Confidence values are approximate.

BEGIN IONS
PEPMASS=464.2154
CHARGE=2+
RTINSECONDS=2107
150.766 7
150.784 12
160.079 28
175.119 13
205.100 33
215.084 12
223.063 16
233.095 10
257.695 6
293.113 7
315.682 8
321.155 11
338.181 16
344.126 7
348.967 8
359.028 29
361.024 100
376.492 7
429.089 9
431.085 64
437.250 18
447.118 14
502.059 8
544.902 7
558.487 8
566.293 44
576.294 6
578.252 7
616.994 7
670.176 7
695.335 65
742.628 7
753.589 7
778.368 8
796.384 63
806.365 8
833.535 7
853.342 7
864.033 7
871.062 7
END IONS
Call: MTEEVYR
Confidence in the match: secure
Could also be: -
Formula: C39H62N10O14S
Mass error: -0.6 ppm
Matched intensity: 42%
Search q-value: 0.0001
Precursor neutral mass: 926.416 Da
Order not shown by the fragments: none
Fragment matches: 175.119 (y1 +R), 338.181 (y2 +Y), 437.250 (y3 +V), 566.293 (y4 +E), 695.335 (y5 +E), 796.384 (y6 +T), 233.095 (b2 +MT), 321.155 (y2-NH3), 778.368 (y6-H2O), 215.084 (b2-H2O), 344.126 (b3-H2O), 205.100 (a2)

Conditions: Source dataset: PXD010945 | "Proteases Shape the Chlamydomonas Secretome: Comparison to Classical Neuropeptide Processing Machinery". The sample was obtained from Chlamydomonas reinhardtii. The sample: material: soluble secretome of mating gametes; extract: SDS-PAGE gel slice, tryptic digest. The digesting enzyme was trypsin. The experiment used Orbitrap Fusion as its mass spectrometer.